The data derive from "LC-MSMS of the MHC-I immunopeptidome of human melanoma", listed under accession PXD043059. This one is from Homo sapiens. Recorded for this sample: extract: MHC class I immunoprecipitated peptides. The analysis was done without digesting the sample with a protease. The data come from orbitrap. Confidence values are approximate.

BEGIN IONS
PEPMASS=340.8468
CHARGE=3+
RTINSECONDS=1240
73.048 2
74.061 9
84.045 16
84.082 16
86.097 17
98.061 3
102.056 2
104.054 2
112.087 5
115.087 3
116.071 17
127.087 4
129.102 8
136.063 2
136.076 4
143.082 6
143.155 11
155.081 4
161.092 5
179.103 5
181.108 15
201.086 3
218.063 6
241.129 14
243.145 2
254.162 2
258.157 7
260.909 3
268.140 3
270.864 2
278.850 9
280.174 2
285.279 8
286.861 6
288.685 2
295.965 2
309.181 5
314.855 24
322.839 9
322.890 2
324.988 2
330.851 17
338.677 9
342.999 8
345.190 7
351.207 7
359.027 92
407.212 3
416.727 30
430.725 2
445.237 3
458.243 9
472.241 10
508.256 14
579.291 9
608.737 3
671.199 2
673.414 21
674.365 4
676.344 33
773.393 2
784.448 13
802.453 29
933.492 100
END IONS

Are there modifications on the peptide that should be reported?
The answer is no.

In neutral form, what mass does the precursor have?
By the relation M = (m/z − 1.00728) × 3, M is 1019.519 Da.

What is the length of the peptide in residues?
Residue count: 9.

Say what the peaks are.
407.212 y3, 508.256 y4, 579.291 y5, 676.344 y6, 338.677 y6(2+), 416.727 y7(2+), 933.492 y8, 345.190 b3, 458.243 y8-18(2+), 161.092 a2, 74.061 Imm-T, 104.054 Imm-M, 112.087 Imm-R-17

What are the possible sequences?
STRPATRTM
Est. probability: 99%

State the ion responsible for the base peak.
m/z 933.492 represents y8, namely the last 8 residues (TRPATRTM), charge 1+.

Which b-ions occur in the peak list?
b3.

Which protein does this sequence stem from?
Probable proton-coupled zinc antiporter SLC30A3 (SLC30A3, Q99726), residues 126 to 134.